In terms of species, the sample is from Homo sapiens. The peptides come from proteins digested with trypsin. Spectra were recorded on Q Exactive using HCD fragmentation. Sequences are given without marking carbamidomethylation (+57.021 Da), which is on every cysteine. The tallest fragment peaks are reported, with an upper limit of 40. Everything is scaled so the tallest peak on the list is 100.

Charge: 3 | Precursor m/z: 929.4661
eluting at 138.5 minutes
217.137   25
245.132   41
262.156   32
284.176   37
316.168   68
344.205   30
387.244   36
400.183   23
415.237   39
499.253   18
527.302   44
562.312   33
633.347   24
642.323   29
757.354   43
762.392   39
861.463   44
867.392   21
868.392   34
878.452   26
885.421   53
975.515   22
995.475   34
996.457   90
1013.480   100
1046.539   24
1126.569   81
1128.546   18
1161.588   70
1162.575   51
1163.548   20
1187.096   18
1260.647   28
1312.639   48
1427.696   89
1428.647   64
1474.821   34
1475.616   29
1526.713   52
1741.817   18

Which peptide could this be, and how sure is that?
{"APFVFAEVNADVVDWIQQDDGSVHK": "85%", "PAFVFAEVNADVVDWIQQDDGSVHK": "10%"}
The order of two neighbouring residues is in doubt.

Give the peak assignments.
mz,ion
217.137,int PF-CO
245.132,int PF
284.176,y(2)
316.168,b(3)
387.244,a(4)
415.237,b(4)
527.302,y(5)
562.312,b(5)
633.347,b(6)
642.323,y(6)
757.354,y(7)
762.392,b(7)
861.463,b(8)
867.392,y(8)-H2O
868.392,y(8)-NH3
885.421,y(8)
975.515,b(9)
995.475,y(9)-H2O
996.457,y(9)-NH3
1013.480,y(9)
1046.539,b(10)
1126.569,y(10)
1161.588,b(11)
1260.647,b(12)
1312.639,y(11)
1427.696,y(12)
1526.713,y(13)

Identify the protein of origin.
Protein-glutamine gamma-glutamyltransferase 2 (TGM2, P21980), residues 390 to 414.

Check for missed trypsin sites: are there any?
No, none.